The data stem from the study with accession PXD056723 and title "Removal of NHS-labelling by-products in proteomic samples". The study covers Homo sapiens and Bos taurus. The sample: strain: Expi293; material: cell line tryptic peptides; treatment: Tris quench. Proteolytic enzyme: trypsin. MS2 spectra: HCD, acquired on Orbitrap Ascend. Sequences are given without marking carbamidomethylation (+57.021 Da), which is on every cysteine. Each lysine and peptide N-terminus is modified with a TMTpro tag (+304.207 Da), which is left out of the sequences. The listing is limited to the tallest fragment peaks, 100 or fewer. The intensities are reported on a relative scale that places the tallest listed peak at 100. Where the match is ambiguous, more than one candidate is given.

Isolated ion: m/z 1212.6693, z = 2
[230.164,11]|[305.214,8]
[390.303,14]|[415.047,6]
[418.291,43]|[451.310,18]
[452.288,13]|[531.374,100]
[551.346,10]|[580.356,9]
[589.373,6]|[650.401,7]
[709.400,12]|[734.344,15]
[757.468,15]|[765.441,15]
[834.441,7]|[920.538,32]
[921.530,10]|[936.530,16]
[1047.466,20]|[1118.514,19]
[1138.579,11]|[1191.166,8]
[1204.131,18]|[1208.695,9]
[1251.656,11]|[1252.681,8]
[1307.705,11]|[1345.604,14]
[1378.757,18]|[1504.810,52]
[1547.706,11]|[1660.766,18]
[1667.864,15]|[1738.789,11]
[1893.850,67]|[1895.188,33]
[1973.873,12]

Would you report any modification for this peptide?
None to report.

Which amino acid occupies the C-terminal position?
K (lysine).

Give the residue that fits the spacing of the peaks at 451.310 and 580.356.
Observed difference: 129.046. Matching residue: glutamate (E). Residue mass: 129.043.

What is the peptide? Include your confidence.
LLPEYPGVLSDVQEEK 99%

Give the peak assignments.
531.37 -> b2, 1504.81 -> y11, 418.29 -> b1, 920.54 -> b5, 1204.13 -> prec-NH3(2+), 451.31 -> y1, 936.53 -> y5, 757.47 -> b4, 1667.86 -> y12, 390.30 -> a1, 709.40 -> y3, 1251.66 -> y8, 1138.58 -> y7, 580.36 -> y2, 305.21 -> whole tag, 834.44 -> y12(2+)
Apparently also in the isolation window: FVVDLSDQVAPTDIEEGMR, charge 2, m/z 1213.11; its peaks: 551.35 -> b2, 734.34 -> y6, 765.44 -> b4, 1047.47 -> y9, 1307.71 -> b9, 1660.77 -> y15